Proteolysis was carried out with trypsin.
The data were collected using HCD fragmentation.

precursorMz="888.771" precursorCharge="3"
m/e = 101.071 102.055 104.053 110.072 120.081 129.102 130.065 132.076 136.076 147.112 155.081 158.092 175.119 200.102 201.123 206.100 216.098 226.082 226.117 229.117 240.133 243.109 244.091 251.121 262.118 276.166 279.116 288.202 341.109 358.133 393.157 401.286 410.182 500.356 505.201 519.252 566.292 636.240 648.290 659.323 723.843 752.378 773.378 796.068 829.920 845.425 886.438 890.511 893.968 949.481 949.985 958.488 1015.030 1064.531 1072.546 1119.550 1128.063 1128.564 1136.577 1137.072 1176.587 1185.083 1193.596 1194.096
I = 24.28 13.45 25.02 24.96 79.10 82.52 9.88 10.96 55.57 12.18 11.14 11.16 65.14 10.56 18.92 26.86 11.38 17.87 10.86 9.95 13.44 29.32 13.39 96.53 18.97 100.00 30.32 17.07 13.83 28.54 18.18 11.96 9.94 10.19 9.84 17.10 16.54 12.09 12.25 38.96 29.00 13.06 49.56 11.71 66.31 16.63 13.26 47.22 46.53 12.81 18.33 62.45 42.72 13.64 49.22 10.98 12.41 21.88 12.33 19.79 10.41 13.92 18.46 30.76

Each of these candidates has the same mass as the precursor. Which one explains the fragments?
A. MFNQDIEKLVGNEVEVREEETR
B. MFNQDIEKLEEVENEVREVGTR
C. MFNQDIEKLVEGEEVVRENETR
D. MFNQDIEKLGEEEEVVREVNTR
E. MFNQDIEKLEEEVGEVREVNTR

C, that is, MFNQDIEKLVEGEEVVRENETR.

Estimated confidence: 99%
Assigned peaks: {"imm Q": 101.071, "imm E": 102.055, "imm M": 104.053, "imm F": 120.081, "y1-NH3": 158.092, "y1": 175.119, "internal-DI-CO": 201.123, "internal-QD-CO": 216.098, "internal-DI": 229.117, "internal-NQ": 243.109, "internal-QD": 244.091, "a2": 251.121, "internal-FN": 262.118, "y2": 276.166, "b2": 279.116, "internal-NQD": 358.133, "b3": 393.157, "internal-FNQD": 505.201, "y4": 519.252, "y9 2+": 566.292, "b5": 636.240, "y5": 648.290, "y11 2+": 659.323, "y12 2+": 723.843, "y13 2+": 773.378, "y20 3+": 796.068, "y14 2+": 829.920, "y7-NH3": 886.438, "y15 2+": 893.968, "y16-H2O 2+": 949.481, "y16-H2O 2+ 13C": 949.985, "y16 2+": 958.488, "y17 2+": 1015.030, "b18-H2O 2+": 1064.531, "y18 2+": 1072.546, "b9": 1119.550, "y19-NH3 2+": 1128.063, "y19-NH3 2+ 13C": 1128.564, "y19 2+": 1136.577, "y19 2+ 13C": 1137.072, "y20-NH3 2+": 1185.083, "y20 2+": 1193.596, "y20 2+ 13C": 1194.096}